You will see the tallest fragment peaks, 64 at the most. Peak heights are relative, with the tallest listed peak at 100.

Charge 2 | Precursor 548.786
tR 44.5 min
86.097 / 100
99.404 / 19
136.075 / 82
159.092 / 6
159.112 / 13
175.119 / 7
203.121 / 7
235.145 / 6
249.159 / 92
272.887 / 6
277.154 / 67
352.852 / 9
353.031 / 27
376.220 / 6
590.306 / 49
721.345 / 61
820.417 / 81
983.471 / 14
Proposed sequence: IYVMGGIGMR (secure)
PTMs: none; Calculated mass: 1095.5569 Da; Bonds covered: 5 of 9; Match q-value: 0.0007; Neutral mass: 1095.557 Da; Residues the ladder does not order: G5-M9
Peak annotations: 86.10 Imm-L/I | 249.16 a(2) | 136.08 Imm-Y | 820.42 y(8) | 277.15 b(2) | 721.35 y(7) | 590.31 y(6) | 983.47 y(9) | 175.12 y(1) | 376.22 b(3)

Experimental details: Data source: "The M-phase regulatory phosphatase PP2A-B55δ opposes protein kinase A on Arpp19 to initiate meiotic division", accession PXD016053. Organism of origin: Xenopus laevis. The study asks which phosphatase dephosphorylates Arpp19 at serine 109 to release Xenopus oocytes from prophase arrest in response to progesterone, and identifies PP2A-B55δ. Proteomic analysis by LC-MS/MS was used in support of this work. Digested with trypsin. Tandem mass spectra were obtained on Q Exactive Plus.